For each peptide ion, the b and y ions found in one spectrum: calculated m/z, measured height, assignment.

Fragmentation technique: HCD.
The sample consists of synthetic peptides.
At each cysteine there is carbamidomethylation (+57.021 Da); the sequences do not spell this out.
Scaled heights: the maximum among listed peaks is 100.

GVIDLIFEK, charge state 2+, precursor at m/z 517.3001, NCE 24
'877.5029': 100.0 y7
'764.4189': 90.0 y6
'439.2551': 74.0 y7 2+
'157.0972': 43.0 b2
'649.3920': 29.0 y5
'423.2238': 24.0 y3
'536.3079': 22.0 y4
'270.1812': 16.0 b3
'385.2082': 11.0 b4
'498.2922': 9.0 b5
'147.1128': 6.0 y1
'276.1554': 5.0 y2
'611.3763': 3.0 b6
'488.7893': 2.0 y8 2+
'887.4873': 2.0 b8

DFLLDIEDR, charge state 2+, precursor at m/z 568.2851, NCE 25
'760.3835': 100.0 y6
'647.2995': 89.0 y5
'263.1026': 76.0 b2
'376.1867': 58.0 b3
'873.4677': 52.0 y7
'532.2725': 19.0 y4
'437.2375': 16.0 y7 2+
'419.1885': 13.0 y3
'489.2708': 10.0 b4
'604.2977': 5.0 b5
'175.1190': 4.0 y1
'290.1459': 4.0 y2
'717.3818': 2.0 b6
'510.7717': 1.0 y8 2+

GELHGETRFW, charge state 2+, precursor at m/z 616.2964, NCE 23
'466.7223': 100.0 y7 2+
'523.2643': 86.0 y8 2+
'795.3784': 62.0 y6
'437.2143': 39.0 b4
'514.2514': 26.0 b9 2+
'609.3143': 15.0 y4
'932.4373': 14.0 y7
'205.0972': 13.0 y1
'623.2784': 11.0 b6
'1027.4956': 9.0 b9
'738.3569': 8.0 y5
'187.0713': 7.0 b2
'440.7172': 7.0 b8 2+
'494.2358': 7.0 b5
'352.1656': 5.0 y2
'587.7856': 4.0 y9 2+
'300.1554': 3.0 b3
'508.2667': 3.0 y3
'880.4272': 3.0 b8
'1045.5214': 2.0 y8
'724.3260': 1.0 b7

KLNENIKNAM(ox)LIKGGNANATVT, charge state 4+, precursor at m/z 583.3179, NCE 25
'120.0655': 100.0 y1
'704.7125': 80.0 b20 3+
'647.3509': 68.0 b18 3+
'671.0300': 64.0 b19 3+
'609.3366': 40.0 b17 3+
'699.8923': 40.0 b12 2+
'219.1339': 36.0 y2
'585.6576': 16.0 b16 3+
'643.3503': 16.0 b11 2+
'1056.5652': 12.0 b20 2+
'586.8082': 8.0 b10 2+
'737.7354': 8.0 b21 3+
'970.5228': 8.0 b18 2+

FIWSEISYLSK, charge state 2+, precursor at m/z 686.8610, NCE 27
'1112.5623': 100.0 y9
'926.4829': 52.0 y8
'261.1598': 32.0 b2
'597.3243': 19.0 y5
'839.4509': 19.0 y7
'710.4083': 17.0 y6
'556.7848': 16.0 y9 2+
'234.1448': 13.0 y2
'347.2289': 8.0 y3
'510.2922': 8.0 y4
'447.2391': 6.0 b3
'534.2711': 5.0 b4
'147.1128': 3.0 y1
'1225.6464': 3.0 y10
'663.3137': 2.0 b5
'613.3268': 1.0 y10 2+
'776.3978': 1.0 b6

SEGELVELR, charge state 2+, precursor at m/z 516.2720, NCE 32
'217.0819': 100.0 b2
'516.3140': 91.0 y4
'288.2030': 88.0 y2
'175.1190': 51.0 y1
'417.2456': 51.0 y3
'274.1034': 35.0 b3
'403.1460': 12.0 b4

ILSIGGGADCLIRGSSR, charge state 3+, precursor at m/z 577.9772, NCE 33
'753.3781': 100.0 y15 2+
'653.3201': 88.0 y13 2+
'474.7558': 24.0 y8 2+
'709.8621': 22.0 y14 2+
'624.8093': 18.0 y12 2+
'227.1754': 15.0 b2
'809.9201': 14.0 y16 2+
'314.2074': 7.0 b3
'175.1190': 6.0 y1
'406.2045': 4.0 y4
'596.2986': 3.0 y11 2+
'532.2693': 2.0 y9 2+
'567.7878': 2.0 y10 2+

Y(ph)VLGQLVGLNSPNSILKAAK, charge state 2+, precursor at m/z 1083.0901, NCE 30
'1312.7583': 100.0 y13
'754.3535': 45.0 b6
'1142.6528': 43.0 y11
'855.4991': 40.0 y17 2+
'912.0411': 33.0 y18 2+
'1411.8268': 31.0 y14
'343.1053': 30.0 b2
'641.2695': 28.0 b5
'941.5778': 28.0 y9
'853.4219': 25.0 b7
'1028.6099': 25.0 y10
'456.1894': 24.0 b3
'289.1870': 21.0 y3
'1524.9108': 18.0 y15
'417.2820': 16.0 y4
'530.3661': 16.0 y5
'1255.7368': 14.0 y12
'513.2109': 10.0 b4
'910.4434': 9.0 b8
'1023.5275': 9.0 b9
'762.9590': 8.0 y15 2+
'730.4822': 6.0 y7
'826.9883': 6.0 y16 2+
'218.1499': 4.0 y2
'643.4501': 4.0 y6
'706.4170': 4.0 y14 2+
'1137.5704': 4.0 b10
'1224.6024': 4.0 b11
'1709.9908': 4.0 y17
'147.1128': 3.0 y1
'656.8828': 3.0 y13 2+

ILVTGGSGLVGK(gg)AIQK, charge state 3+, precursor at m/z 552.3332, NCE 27
'714.9121': 100.0 y14 2+
'665.3779': 76.0 y13 2+
'227.1754': 71.0 b2
'758.4519': 68.0 y6
'857.5203': 36.0 y7
'614.8541': 30.0 y12 2+
'771.4541': 23.0 y15 2+
'147.1128': 15.0 y1
'459.2926': 11.0 y4
'701.4304': 11.0 y5
'275.1714': 10.0 y2
'586.3433': 8.0 y11 2+
'685.3879': 8.0 b8
'1228.7008': 8.0 y12
'326.2438': 7.0 b3
'388.2554': 7.0 y3
'1027.6259': 7.0 y9
'429.2638': 6.0 y7 2+
'798.4720': 4.0 b9
'970.6044': 4.0 y8
'1329.7485': 4.0 y13
'557.8326': 3.0 y10 2+

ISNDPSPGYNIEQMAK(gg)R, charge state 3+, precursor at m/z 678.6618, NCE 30
'710.8537': 100.0 y11 2+
'876.4356': 69.0 y6
'747.3930': 54.0 y5
'802.8961': 52.0 y13 2+
'619.3344': 36.0 y4
'488.2939': 28.0 y3
'430.1932': 26.0 b4
'201.1234': 21.0 b2
'989.5197': 19.0 y7
'754.3698': 18.0 y12 2+
'1103.5626': 17.0 y8
'175.1190': 16.0 y1
'1045.4585': 16.0 b10
'614.2780': 12.0 b6
'1420.7002': 12.0 y11
'417.2568': 9.0 y2
'768.3522': 8.0 b8
'860.4096': 8.0 y14 2+
'931.4156': 6.0 b9
'315.1663': 4.0 b3
'960.9471': 4.0 y16 2+
'1323.6473': 4.0 y10
'633.8166': 3.0 y9 2+
'917.4310': 3.0 y15 2+
'1158.5426': 3.0 b11
'1266.6260': 3.0 y9
'1507.7322': 2.0 y12
'310.1709': 1.0 y4 2+
'438.7214': 1.0 y6 2+
'552.2849': 1.0 y8 2+
'662.3273': 1.0 y10 2+

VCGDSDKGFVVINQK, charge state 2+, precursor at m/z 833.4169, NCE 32
'389.2143': 100.0 y3
'1065.4669': 75.0 b10
'502.2984': 70.0 y4
'783.8827': 66.0 y14 2+
'904.5251': 61.0 y8
'1164.5354': 61.0 b11
'260.1064': 51.0 b2
'601.3668': 47.0 y5
'966.3986': 43.0 b9
'147.1128': 37.0 y1
'1277.6195': 34.0 b12
'703.8674': 27.0 y13 2+
'533.2371': 26.0 b10 2+
'275.1714': 25.0 y2
'1032.6200': 20.0 y9
'1406.7274': 13.0 y13
'762.3087': 12.0 b7
'634.2137': 11.0 b6
'819.3301': 10.0 b8
'432.1548': 8.0 b4
'700.4352': 8.0 y6
'847.5036': 8.0 y7
'1234.6790': 8.0 y11
'582.7713': 6.0 b11 2+

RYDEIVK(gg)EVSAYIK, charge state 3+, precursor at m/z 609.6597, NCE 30
'776.3937': 100.0 b6
'677.3253': 87.0 b5
'809.4404': 71.0 y7
'564.2413': 58.0 b4
'680.3978': 46.0 y6
'581.3293': 45.0 y5
'526.2928': 39.0 y8 2+
'1051.5782': 30.0 y8
'575.8270': 21.0 y9 2+
'147.1128': 19.0 y1
'260.1969': 14.0 y2
'435.1987': 12.0 b3
'423.2602': 11.0 y3
'494.2973': 10.0 y4
'509.7694': 8.0 b7 2+
'1150.6466': 6.0 y9
'574.2908': 5.0 b8 2+
'623.8250': 3.0 b9 2+
'1018.5316': 3.0 b7
'320.1717': 2.0 b2
'632.3690': 2.0 y10 2+
'702.8595': 2.0 b11 2+
'784.3912': 2.0 b12 2+
'1147.5742': 2.0 b8
'405.2238': 1.0 y7 2+
'667.3409': 1.0 b10 2+
'840.9332': 1.0 b13 2+

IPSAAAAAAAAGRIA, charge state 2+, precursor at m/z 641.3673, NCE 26
'584.8253': 100.0 y14 2+
'700.4100': 49.0 y8
'771.4471': 49.0 y9
'842.4843': 49.0 y10
'596.8435': 47.0 b14 2+
'540.3015': 46.0 b13 2+
'629.3729': 45.0 y7
'1071.5906': 38.0 y13
'558.3358': 35.0 y6
'913.5214': 27.0 y11
'511.2875': 23.0 b6
'440.2504': 21.0 b5
'211.1441': 20.0 b2
'582.3246': 20.0 b7
'416.2616': 17.0 y4
'487.2987': 15.0 y5
'653.3617': 14.0 b8
'724.3988': 13.0 b9
'369.2133': 12.0 b4
'984.5585': 12.0 y12
'298.1761': 9.0 b3
'203.1390': 7.0 y2
'866.4730': 7.0 b11
'795.4359': 6.0 b10
'1079.5956': 6.0 b13
'1168.6433': 6.0 y14
'359.2401': 5.0 y3

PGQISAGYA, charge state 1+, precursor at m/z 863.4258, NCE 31
'283.1401': 100.0 b3
'396.2242': 18.0 b4
'483.2562': 7.0 b5
'554.2933': 5.0 b6
'611.3148': 4.0 b7
'774.3781': 4.0 b8
'155.0815': 3.0 b2
'253.1183': 2.0 y2
'310.1397': 1.0 y3
'581.2930': 1.0 y6